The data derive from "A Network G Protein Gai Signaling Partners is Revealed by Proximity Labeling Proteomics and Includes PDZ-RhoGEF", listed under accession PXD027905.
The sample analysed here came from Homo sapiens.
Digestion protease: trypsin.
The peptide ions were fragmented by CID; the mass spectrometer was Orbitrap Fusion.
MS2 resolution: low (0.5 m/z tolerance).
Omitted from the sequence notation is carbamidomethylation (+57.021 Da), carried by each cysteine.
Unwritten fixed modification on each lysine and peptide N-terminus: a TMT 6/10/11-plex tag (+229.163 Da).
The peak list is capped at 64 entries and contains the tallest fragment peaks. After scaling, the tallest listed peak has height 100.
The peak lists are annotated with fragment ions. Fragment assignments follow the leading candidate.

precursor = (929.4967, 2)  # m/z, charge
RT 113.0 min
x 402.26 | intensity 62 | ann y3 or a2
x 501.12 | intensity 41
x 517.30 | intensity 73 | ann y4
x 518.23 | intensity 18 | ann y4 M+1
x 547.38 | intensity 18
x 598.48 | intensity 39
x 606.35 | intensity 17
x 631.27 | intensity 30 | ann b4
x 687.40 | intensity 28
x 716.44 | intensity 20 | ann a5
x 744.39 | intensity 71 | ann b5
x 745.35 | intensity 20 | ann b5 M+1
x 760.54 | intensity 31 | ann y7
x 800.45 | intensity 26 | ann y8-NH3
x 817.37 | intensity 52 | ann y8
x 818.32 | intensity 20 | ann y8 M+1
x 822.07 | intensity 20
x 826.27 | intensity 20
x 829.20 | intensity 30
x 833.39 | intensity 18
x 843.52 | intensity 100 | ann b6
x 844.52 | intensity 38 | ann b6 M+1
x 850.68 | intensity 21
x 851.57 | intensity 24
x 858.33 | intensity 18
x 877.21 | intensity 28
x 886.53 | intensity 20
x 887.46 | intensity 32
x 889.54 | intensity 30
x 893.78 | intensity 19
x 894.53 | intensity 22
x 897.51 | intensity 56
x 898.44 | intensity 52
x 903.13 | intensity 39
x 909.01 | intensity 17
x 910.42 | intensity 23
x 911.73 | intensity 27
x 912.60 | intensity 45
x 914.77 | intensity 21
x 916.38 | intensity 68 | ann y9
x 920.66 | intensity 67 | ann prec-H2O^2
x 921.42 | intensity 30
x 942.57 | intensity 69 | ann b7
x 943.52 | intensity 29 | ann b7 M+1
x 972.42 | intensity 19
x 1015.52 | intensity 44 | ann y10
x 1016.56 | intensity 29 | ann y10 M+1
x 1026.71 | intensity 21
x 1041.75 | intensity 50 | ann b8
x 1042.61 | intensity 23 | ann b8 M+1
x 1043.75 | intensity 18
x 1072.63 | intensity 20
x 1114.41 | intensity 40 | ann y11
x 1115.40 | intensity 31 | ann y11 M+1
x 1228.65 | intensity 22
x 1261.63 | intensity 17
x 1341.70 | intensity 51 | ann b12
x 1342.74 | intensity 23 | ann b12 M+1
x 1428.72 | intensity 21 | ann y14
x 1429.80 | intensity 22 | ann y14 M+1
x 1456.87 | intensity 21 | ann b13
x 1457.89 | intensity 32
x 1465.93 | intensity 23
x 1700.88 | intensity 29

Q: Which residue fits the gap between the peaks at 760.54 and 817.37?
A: The residue mass of glycine (G) is 57.02, which matches the gap of 56.83.

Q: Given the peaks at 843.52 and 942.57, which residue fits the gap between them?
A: The peaks are 99.05 apart, matching valine (V) with residue mass 99.07.

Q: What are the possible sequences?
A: AENSLVVVGGADDNLR - confident, 99%